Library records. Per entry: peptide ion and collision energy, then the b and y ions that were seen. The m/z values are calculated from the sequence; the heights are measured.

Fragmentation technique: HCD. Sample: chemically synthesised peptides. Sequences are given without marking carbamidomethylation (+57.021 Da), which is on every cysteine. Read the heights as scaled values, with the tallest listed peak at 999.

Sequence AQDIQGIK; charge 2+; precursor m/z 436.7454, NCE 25
147.113, 60 <y1> / 200.103, 290 <b2> / 260.197, 10 <y2> / 315.130, 80 <b3> /
317.218, 100 <y3> / 401.227, 90 <y7 2+> / 445.277, 70 <y4> / 558.361, 110 <y5> /
673.388, 999 <y6> / 726.378, 10 <b7> / 801.446, 40 <y7>

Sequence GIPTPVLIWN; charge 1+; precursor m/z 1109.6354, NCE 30
171.113, 120 <b2> / 268.166, 150 <b3> / 565.334, 370 <b6> / 678.419, 999 <b7> /
741.429, 460 <y6> / 791.503, 180 <b8> / 939.530, 270 <y8>

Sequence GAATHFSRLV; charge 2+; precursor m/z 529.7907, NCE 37
118.086, 120 <y1> / 129.066, 270 <b2> / 200.103, 260 <b3> / 231.170, 20 <y2> /
301.151, 60 <b4> / 379.719, 609 <y6 2+> / 387.271, 40 <y3> / 414.709, 100 <b8 2+> /
430.243, 140 <y7 2+> / 438.210, 70 <b5> / 465.761, 90 <y8 2+> / 471.251, 60 <b9 2+> /
474.303, 340 <y4> / 501.280, 20 <y9 2+> / 585.278, 30 <b6> / 621.372, 999 <y5> /
758.431, 460 <y6> / 859.478, 210 <y7> / 930.516, 100 <y8>

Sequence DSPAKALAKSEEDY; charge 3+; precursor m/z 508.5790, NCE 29
182.081, 999 <y1> / 203.066, 270 <b2> / 297.108, 210 <y2> / 300.119, 20 <b3> /
371.156, 40 <b4> / 499.251, 50 <b5> / 549.793, 20 <b11 2+> / 570.288, 70 <b6> /
577.290, 70 <y10 2+> / 612.809, 40 <y11 2+> / 614.314, 160 <b12 2+> / 661.335, 549 <y12 2+> /
671.828, 739 <b13 2+> / 683.372, 60 <b7> / 704.851, 20 <y13 2+> / 754.409, 50 <b8> /
770.320, 40 <y6> / 841.357, 70 <y7> / 882.504, 20 <b9> / 954.441, 40 <y8> /
1025.479, 40 <y9> / 1153.573, 10 <y10>

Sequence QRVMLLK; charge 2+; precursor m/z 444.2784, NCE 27
147.113, 639 <y1> / 258.142, 50 <b4 2+> / 260.197, 240 <y2> / 285.167, 20 <b2> /
314.684, 70 <b5 2+> / 371.226, 20 <b6 2+> / 373.281, 60 <y3> / 384.235, 20 <b3> /
515.276, 240 <b4> / 603.390, 50 <y5> / 628.360, 999 <b5> / 741.444, 869 <b6>

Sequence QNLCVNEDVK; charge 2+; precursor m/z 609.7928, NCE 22
147.113, 212 <y1> / 243.109, 303 <b2> / 246.181, 363 <y2> / 356.193, 272 <b3> /
361.208, 121 <y3> / 432.200, 151 <y7 2+> / 488.742, 272 <y8 2+> / 490.251, 151 <y4> /
516.224, 30 <b4> / 545.763, 30 <y9 2+> / 604.294, 999 <y5> / 615.292, 61 <b5> /
703.362, 575 <y6> / 863.393, 666 <y7> / 973.404, 91 <b8> / 976.477, 333 <y8> /
1090.520, 61 <y9>